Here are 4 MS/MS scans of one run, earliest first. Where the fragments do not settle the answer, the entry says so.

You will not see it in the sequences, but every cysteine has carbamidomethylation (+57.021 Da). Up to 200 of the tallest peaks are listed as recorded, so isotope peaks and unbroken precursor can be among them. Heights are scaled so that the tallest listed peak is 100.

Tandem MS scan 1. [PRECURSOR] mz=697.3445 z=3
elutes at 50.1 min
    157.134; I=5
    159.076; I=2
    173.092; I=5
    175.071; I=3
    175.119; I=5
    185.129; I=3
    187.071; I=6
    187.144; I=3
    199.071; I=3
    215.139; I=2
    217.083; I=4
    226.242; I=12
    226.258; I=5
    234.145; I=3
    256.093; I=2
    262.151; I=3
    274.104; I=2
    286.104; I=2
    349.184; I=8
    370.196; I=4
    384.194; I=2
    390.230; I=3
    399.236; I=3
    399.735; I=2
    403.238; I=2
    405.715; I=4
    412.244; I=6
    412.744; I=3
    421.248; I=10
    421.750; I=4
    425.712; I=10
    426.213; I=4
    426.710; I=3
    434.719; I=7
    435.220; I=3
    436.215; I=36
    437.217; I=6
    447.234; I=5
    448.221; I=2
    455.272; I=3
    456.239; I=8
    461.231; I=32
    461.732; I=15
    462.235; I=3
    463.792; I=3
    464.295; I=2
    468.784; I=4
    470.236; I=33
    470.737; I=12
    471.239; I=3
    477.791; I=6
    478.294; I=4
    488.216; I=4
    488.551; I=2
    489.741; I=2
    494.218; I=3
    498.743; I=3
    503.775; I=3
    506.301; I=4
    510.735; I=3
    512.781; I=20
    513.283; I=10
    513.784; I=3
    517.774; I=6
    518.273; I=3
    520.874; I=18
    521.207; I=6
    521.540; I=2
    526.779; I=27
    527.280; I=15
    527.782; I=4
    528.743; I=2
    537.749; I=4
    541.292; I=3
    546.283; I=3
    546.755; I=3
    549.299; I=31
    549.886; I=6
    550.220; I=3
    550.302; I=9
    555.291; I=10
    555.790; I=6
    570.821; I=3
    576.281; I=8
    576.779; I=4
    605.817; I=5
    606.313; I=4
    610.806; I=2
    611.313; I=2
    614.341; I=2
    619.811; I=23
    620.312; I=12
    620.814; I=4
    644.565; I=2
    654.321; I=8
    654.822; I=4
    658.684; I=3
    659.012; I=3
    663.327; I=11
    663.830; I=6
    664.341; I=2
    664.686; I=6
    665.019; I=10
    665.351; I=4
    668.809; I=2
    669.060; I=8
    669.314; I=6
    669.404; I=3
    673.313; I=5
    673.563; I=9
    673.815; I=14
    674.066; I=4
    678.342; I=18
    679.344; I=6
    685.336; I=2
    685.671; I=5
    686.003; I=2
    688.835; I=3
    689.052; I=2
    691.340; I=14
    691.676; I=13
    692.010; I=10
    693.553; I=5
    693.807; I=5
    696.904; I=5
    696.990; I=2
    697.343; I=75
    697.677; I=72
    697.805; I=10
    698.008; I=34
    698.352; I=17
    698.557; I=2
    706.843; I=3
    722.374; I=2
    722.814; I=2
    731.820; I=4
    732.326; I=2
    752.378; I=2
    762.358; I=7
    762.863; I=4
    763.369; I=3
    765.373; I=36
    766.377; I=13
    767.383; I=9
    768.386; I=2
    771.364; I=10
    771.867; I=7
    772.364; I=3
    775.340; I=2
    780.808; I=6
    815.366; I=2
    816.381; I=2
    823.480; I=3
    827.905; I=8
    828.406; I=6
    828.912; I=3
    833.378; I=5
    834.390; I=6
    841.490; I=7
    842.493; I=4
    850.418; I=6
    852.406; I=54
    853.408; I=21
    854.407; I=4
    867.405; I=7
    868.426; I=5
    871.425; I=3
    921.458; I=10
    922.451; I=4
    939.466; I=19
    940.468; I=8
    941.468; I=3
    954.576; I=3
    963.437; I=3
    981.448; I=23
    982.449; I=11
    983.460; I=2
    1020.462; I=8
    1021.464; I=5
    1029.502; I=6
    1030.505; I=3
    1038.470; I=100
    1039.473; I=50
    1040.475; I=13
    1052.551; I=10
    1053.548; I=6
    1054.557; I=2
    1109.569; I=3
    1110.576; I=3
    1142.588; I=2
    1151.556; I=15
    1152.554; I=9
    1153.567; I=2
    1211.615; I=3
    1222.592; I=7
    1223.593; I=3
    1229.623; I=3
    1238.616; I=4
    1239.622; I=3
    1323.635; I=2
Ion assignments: y1 +R = 175.119, y2 +S = 262.151, y3 +S = 349.184, y4 +S = 436.215, y5 +I = 549.299, y6 +E = 678.342, y7 +S = 765.373, y8 +S = 852.406, y9 +E = 981.448, y10 +G = 1038.470, y11 +I = 1151.556, y11^2 = 576.281, y12 +A = 1222.592, y13 +T = 1323.635, b6^2 = 384.194, b7 +T = 868.426, b7^2 = 434.719, b8 +A = 939.466, b8^2 = 470.236, b9 +I = 1052.551, b9^2 = 526.779, b10 +G = 1109.569, b10^2 = 555.291, b11 +E = 1238.616, b11^2 = 619.811, b12^2 +S = 663.327, b13^2 +S = 706.843, b14^2 +E = 771.364, b15^2 +I = 827.905, b16^2 +S = 871.425, y8-H2O = 834.390, y9-H2O = 963.437, y10-H2O = 1020.462, y10-H2O^2 = 510.735, b4-H3PO4 = 455.272, b6-H3PO4 = 669.404, b7-H2O = 850.418, b7-H2O^2 = 425.712, b8-H3PO4 = 841.490, b8-H2O = 921.458, b8-H3PO4^2 = 421.248, b8-H2O^2 = 461.231, b9-H3PO4 = 954.576, b9-H3PO4^2 = 477.791, b9-H2O^2 = 517.774, b10-H3PO4^2 = 506.301, b10-H2O^2 = 546.283, b11-H3PO4^2 = 570.821, b11-H2O^2 = 610.806, b12-H3PO4^2 = 614.341, b12-H2O^2 = 654.321, b14-H3PO4^2 = 722.374, b14-H2O^2 = 762.358, precursor-H3PO4^3 = 664.686, precursor-H2O^3 = 691.340, precursor^3 = 697.343, internal AI-CO = 157.134, internal GE-CO = 159.076, internal TA = 173.092, internal SS = 175.071, internal AI = 185.129, internal GE = 187.071, internal TL-CO = 187.144, internal ES-H2O = 199.071, internal TL = 215.139, internal ES = 217.083, internal GES-H2O = 256.093, internal GES = 274.104, b8-H3PO4^2 13C = 421.750, b7-H2O^2 13C = 426.213, b7^2 13C = 435.220, y4 13C = 437.217, b8-H2O^2 13C = 461.732, b8-H2O^2 13C2 = 462.235, b8^2 13C = 470.737, b8^2 13C2 = 471.239, b9-H3PO4^2 13C = 478.294, b9-H2O^2 13C = 518.273, b9^2 13C = 527.280, b9^2 13C2 = 527.782, y5 13C = 550.302, b10^2 13C = 555.790, y11^2 13C = 576.779, b11-H2O^2 13C = 611.313, b11^2 13C = 620.312, b11^2 13C2 = 620.814, b12-H2O^2 13C = 654.822, b12^2 13C = 663.830, precursor-H3PO4^3 13C = 665.019, precursor-H3PO4^3 13C2 = 665.351, y6 13C = 679.344, precursor-H2O^3 13C = 691.676, precursor-H2O^3 13C2 = 692.010, precursor^3 13C = 697.677, precursor^3 13C2 = 698.008, b14-H2O^2 13C = 762.863, b14-H2O^2 13C2 = 763.369, y7 13C = 766.377, y7 13C2 = 767.383, y7 13C3 = 768.386, b14^2 13C = 771.867, b14^2 13C2 = 772.364, b15^2 13C = 828.406, b15^2 13C2 = 828.912, b8-H3PO4 13C = 842.493, y8 13C = 853.408, y8 13C2 = 854.407, b8 13C = 940.468, b8 13C2 = 941.468, y9 13C = 982.449, y9 13C2 = 983.460, y10-H2O 13C = 1021.464, y10 13C = 1039.473, y10 13C2 = 1040.475, b9 13C = 1053.548, b9 13C2 = 1054.557, b10 13C = 1110.576, y11 13C = 1152.554, y11 13C2 = 1153.567, y12 13C = 1223.593, b11 13C = 1239.622
Best match: KRTS[+79.9663]TLTAIGESSEISSSR, probability 50%; else KRTST[+79.9663]LTAIGESSEISSSR, probability 25%; else KRT[+79.9663]STLTAIGESSEISSSR, probability 20%
Same sequence; the site is what is uncertain.

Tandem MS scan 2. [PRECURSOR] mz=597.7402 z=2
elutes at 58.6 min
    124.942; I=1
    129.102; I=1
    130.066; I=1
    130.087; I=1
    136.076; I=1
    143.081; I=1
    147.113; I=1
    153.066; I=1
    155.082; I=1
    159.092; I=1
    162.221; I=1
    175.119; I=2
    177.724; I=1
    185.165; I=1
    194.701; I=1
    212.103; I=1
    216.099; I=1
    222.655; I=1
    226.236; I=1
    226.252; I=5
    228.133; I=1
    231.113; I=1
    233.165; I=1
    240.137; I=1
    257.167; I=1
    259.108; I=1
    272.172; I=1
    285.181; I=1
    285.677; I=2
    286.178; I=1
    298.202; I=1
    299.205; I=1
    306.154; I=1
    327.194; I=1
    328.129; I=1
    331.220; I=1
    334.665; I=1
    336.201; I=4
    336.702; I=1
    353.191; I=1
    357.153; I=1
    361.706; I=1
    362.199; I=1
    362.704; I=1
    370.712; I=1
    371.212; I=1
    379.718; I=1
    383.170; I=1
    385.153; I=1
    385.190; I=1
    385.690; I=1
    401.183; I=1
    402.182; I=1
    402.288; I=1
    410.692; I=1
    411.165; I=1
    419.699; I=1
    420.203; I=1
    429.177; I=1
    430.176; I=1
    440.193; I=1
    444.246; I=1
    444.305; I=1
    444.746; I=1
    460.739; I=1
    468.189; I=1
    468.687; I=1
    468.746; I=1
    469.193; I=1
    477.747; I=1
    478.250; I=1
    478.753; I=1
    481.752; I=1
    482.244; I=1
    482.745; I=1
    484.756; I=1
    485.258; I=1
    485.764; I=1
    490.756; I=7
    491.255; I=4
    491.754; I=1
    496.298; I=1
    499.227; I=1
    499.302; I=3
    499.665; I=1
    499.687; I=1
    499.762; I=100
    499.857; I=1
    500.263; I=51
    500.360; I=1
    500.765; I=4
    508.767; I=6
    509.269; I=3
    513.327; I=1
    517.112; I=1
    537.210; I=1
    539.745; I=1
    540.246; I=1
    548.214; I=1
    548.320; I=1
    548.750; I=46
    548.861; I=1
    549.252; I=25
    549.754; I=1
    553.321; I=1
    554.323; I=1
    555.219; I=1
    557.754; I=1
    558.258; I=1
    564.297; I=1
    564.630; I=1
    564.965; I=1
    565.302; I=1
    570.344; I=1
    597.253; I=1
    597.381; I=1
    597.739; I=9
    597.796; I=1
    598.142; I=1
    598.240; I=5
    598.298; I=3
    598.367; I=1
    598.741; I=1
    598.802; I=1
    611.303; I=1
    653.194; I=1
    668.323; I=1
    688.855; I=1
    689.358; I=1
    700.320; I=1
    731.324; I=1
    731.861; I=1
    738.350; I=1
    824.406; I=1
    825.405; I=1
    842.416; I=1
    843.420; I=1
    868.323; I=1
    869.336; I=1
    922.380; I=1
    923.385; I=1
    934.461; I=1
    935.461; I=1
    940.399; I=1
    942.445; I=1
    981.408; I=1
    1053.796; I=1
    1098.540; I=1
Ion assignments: y1 +R = 175.119, y2 +R = 331.220, y3 +L = 444.305, y4 +S[+79.9663] = 611.303, y4^2 = 306.154, y5 +G = 668.323, y5^2 = 334.665, y6^2 +T = 385.190, y7^2 +S[+79.9663] = 468.687, b2 +[-17.0265]-QF = 259.108, y4-H3PO4 = 513.327, y4-H3PO4^2 = 257.167, y5-H3PO4 = 570.344, y5-H3PO4^2 = 285.677, y6-H3PO4^2 = 336.201, y7-H3PO4^2 = 419.699, b3-H3PO4 = 328.129, b4-H3PO4 = 429.177, b6-H3PO4 = 653.194, b8-H3PO4 = 922.380, a2 = 231.113, precursor-H3PO4^2 = 548.750, precursor^2 = 597.739, y5-H3PO4^2 13C = 286.178, y6-H3PO4^2 13C = 336.702, y6^2 13C = 385.690, y7-H3PO4^2 13C = 420.203, y7^2 13C = 469.193, precursor-H3PO4^2 13C = 549.252, precursor-H3PO4^2 13C2 = 549.754, precursor^2 13C = 598.240, precursor^2 13C2 = 598.741, b8-H3PO4 13C = 923.385
Best match: [-17.0265]-QFS[+79.9663]TGS[+79.9663]LRR, probability 55%; else [-17.0265]-QFS[+79.9663]TGS[+79.9663]IRR, probability 30%
I/L variants: identical fragment masses.

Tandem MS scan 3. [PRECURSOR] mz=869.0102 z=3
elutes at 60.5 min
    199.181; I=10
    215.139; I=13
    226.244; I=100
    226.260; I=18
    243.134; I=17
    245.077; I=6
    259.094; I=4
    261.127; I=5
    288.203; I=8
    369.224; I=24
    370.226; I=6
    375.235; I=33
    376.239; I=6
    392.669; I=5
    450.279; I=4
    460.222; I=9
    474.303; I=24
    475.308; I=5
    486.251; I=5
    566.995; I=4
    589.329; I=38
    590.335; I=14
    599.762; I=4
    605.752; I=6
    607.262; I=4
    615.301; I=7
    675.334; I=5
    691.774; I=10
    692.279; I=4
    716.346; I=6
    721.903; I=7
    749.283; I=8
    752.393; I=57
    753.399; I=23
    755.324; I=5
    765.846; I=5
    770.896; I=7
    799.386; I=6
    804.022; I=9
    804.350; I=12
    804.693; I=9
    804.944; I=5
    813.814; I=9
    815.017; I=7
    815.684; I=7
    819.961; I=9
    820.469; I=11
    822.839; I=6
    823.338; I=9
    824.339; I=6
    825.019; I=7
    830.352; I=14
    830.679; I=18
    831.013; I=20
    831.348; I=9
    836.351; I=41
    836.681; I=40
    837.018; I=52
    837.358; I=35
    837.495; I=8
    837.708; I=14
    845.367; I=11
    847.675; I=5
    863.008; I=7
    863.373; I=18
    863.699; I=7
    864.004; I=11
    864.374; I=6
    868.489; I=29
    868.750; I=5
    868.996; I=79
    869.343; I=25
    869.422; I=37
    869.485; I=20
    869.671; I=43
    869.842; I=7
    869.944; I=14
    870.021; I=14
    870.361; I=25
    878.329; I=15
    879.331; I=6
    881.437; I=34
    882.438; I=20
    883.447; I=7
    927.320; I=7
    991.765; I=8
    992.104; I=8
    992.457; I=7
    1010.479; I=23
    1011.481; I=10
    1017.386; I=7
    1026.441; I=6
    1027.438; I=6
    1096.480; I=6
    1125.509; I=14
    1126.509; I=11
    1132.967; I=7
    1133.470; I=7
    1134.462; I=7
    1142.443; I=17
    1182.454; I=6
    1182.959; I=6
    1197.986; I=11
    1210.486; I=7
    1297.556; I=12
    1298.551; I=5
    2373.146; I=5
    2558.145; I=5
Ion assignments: y2 +IR = 288.203, y3 +S = 375.235, y4 +V = 474.303, y5 +D = 589.329, y6 +Y = 752.393, y7 +E = 881.437, y8 +E = 1010.479, y9 +D = 1125.509, y11 +GD = 1297.556, b2 +IE = 243.134, b4 +KD = 486.251, b5 +E = 615.301, b6 +T = 716.346, b8 +M[+15.9949]Y = 1026.441, b15^2 = 927.320, y14-H3PO4^2 = 822.839, y19-H3PO4^2 = 1132.967, b7-CH4SO = 799.386, b7-H2O = 845.367, b10-H3PO4 = 1210.486, b10-H3PO4^2 = 605.752, b12-H3PO4^2 = 691.774, b13-H3PO4^2 = 749.283, b14-H3PO4^2 = 813.814, b15-H3PO4^2 = 878.329, a2 = 215.139, precursor-H3PO4^3 = 836.351, precursor-CH4SO^3 = 847.675, precursor-H2O^3 = 863.008, internal DE = 245.077, internal EE = 259.094, y3 13C = 376.239, y4 13C = 475.308, y5 13C = 590.335, b12-H3PO4^2 13C = 692.279, y6 13C = 753.399, y14-H3PO4^2 13C = 823.338, precursor-H3PO4^3 13C = 836.681, precursor-H3PO4^3 13C2 = 837.018, precursor-H3PO4^3 13C3 = 837.358, y7 13C = 882.438, y7 13C2 = 883.447, y8 13C = 1011.481, b8 13C = 1027.438, y9 13C = 1126.509, y19-H3PO4^2 13C = 1133.470, y11 13C = 1298.551
Best match: IEKDETM[+15.9949]YS[+79.9663]DGDDEEYDVSIR, probability 99%
Mass error: -0.4 ppm | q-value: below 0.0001 | Order taken from the database: I1-E2, K3-D4, M7-Y8, S9-D10, G11-D12, I20-R21

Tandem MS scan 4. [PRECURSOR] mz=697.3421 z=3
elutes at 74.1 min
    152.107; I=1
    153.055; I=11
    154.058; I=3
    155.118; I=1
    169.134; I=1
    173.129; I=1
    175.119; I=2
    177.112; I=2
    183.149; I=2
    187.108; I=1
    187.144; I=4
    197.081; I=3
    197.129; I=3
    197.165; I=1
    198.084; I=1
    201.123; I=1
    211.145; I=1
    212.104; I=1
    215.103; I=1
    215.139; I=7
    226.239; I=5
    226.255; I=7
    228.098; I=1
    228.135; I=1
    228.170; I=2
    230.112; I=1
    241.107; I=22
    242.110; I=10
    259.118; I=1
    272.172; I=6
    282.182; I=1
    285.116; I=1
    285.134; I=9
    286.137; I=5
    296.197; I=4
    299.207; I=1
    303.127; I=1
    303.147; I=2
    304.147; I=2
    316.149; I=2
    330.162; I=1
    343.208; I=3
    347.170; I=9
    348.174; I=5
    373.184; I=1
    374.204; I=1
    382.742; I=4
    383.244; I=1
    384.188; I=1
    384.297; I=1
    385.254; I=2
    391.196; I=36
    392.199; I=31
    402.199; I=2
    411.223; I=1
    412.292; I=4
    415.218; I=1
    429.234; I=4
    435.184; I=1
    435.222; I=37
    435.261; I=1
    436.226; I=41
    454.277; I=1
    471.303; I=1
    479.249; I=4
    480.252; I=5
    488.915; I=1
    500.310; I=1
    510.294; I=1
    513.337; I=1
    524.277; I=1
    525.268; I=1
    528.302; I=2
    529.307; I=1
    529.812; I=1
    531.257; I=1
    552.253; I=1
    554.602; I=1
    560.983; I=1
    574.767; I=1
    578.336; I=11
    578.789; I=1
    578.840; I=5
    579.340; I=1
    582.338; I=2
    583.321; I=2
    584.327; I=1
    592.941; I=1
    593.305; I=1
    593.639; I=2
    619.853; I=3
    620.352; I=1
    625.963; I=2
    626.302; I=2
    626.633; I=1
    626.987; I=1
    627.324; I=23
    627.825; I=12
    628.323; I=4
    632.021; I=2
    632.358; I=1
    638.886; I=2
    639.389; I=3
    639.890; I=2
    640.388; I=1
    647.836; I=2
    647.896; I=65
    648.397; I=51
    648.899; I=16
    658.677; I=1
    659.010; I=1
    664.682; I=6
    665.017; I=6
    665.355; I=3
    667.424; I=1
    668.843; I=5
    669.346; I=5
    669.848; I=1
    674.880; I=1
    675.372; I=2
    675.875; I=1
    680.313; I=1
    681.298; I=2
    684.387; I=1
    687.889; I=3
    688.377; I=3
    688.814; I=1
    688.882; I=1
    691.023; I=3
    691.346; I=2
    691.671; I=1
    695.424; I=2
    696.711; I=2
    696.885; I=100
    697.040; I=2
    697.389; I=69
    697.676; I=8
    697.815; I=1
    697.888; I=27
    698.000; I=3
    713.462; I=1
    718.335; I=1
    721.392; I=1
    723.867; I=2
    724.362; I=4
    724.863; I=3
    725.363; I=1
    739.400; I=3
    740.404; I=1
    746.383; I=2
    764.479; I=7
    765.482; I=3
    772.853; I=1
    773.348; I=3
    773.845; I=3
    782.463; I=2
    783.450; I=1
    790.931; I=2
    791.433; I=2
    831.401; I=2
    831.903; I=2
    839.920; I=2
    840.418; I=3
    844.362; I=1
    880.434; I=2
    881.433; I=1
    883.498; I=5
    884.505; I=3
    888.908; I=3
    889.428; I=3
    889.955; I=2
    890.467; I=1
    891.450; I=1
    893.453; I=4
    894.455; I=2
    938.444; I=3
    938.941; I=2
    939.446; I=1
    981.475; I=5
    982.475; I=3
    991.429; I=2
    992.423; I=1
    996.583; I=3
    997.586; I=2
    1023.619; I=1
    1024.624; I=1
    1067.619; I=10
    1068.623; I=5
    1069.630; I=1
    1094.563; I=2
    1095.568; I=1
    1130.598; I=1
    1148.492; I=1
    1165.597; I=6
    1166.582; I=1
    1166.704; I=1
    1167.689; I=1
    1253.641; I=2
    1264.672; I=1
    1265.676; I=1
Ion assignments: y1 +R = 175.119, y3 +PA = 343.208, y4 +K = 471.303, y6 +PV = 667.424, y7 +P = 764.479, y7^2 = 382.742, y11 = 1253.641, y11^2 = 627.324, y14^2 +VQT[+79.9663] = 831.401, y15^2 +D = 888.908, y15^3 = 592.941, y16^2 +V = 938.444, y16^3 = 625.963, b2 +LT = 215.139, b4 +VD = 429.234, b5 +V = 528.302, y4-NH3 = 454.277, y11-H3PO4^2 = 578.336, y12-H3PO4^2 = 668.843, y13-H2O^2 = 772.853, y13-NH3^2 = 773.348, y15-H3PO4^2 = 839.920, b2-H2O = 197.129, b3-H2O = 296.197, b4-H2O = 411.223, b5-H2O = 510.294, b7-H3PO4 = 739.400, a2 = 187.144, a5 = 500.310, precursor-H3PO4^3 = 664.682, precursor-NH3^3 = 691.671, internal TVD = 316.149, internal TVDV = 415.218, y7^2 13C = 383.244, b5 13C = 529.307, y11-H3PO4^2 13C = 578.840, y11-H3PO4^2 13C2 = 579.340, y16^3 13C = 626.302, y16^3 13C2 = 626.633, y11^2 13C = 627.825, y11^2 13C2 = 628.323, precursor-H3PO4^3 13C = 665.017, precursor-H3PO4^3 13C2 = 665.355, y12-H3PO4^2 13C = 669.346, y12-H3PO4^2 13C2 = 669.848, b7-H3PO4 13C = 740.404, y7 13C = 765.482, y13-NH3^2 13C = 773.845, y14^2 13C = 831.903, y15-H3PO4^2 13C = 840.418, y16^2 13C = 938.941, y16^2 13C2 = 939.446
Best match: LTVDVQT[+79.9663]PPQS[+79.9663]PPVKPAR, probability 98%
Mass error: +1.6 ppm | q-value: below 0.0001 | Order taken from the database: L1-T2, Q6-T7, P8-S11, P13-V14, P16-A17

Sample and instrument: Taxon: Arabidopsis thaliana. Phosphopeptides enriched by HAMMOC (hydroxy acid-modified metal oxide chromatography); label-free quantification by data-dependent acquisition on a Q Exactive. The sample: strain: Col-0; genotype: wild type; material: root; treatment: abscisic acid (ABA); dose: 50 µM; time: 0 min; extract: phosphopeptide enrichment (HAMMOC). Digestion: trypsin. MS/MS on Q Exactive, fragmentation by HCD.